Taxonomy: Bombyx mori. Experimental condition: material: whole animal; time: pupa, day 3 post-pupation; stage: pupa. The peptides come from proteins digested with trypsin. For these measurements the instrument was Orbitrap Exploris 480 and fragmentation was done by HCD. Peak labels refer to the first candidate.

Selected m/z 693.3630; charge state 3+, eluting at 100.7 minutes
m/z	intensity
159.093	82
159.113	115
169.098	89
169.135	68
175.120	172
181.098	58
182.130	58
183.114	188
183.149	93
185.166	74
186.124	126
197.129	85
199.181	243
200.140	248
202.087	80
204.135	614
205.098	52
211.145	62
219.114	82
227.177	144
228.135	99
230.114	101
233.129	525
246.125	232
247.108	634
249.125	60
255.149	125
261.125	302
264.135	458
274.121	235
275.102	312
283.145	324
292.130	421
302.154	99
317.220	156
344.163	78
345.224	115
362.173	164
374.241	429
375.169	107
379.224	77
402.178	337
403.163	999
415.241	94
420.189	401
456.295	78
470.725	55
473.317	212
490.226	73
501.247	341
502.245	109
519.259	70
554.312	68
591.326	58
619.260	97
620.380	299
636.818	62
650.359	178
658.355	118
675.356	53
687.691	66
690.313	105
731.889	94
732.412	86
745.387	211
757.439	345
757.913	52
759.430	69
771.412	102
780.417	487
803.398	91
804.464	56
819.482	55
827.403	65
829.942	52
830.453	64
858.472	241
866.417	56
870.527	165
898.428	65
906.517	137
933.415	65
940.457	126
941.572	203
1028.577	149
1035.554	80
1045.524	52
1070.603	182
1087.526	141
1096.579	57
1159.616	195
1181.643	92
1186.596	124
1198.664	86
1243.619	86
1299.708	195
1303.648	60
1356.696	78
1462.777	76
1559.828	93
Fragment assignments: no assignments
Candidate sequences: no peptide assigned